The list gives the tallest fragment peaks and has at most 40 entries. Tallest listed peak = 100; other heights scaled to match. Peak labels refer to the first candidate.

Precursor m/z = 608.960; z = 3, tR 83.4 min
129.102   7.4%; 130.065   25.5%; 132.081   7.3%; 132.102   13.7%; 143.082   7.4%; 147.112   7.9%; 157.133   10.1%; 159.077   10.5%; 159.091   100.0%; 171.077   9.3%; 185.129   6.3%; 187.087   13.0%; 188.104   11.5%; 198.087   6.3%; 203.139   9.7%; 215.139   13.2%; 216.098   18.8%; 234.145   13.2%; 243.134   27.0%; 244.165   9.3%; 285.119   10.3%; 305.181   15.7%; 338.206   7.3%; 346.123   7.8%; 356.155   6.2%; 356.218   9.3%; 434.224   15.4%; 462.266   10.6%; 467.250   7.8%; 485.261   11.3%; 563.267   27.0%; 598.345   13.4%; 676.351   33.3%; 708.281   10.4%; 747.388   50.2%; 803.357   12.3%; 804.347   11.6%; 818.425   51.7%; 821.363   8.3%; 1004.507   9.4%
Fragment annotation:
  159.091 imm. W
  818.425 y(8)
  747.388 y(7)
  676.351 y(6)
  243.134 internal LE
  563.267 y(5)
  216.098 b(2)
  305.181 y(3)
  434.224 y(4)
  215.139 internal LE-CO
  234.145 y(2)
  803.357 b(7)-H2O
  804.347 b(7)-NH3
  188.104 a(2)
  159.077 internal AS
  708.281 b(6)
  157.133 internal AL-CO
  1004.507 y(9)
  821.363 b(7)
  147.112 y(1)
  346.123 internal TED
  129.102 y(1)-H2O
  143.082 internal AA
  198.087 b(2)-H2O
  185.129 internal AL
First choice: NTFTEDLWAALEEASK, 0.99
PTMs: none; Elemental formula: C81H121N19O29; Calculated mass: 1823.8578 Da; Matched intensity: 75%; Backbone bonds with an ion: 11 of 15

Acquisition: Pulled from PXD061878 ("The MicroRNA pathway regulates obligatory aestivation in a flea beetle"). organism=Psylliodes chrysocephalus. Conditions of this sample: material: whole body, adult females (pool of 4). Protease: trypsin. Spectra were acquired by HCD fragmentation; the instrument was Q Exactive.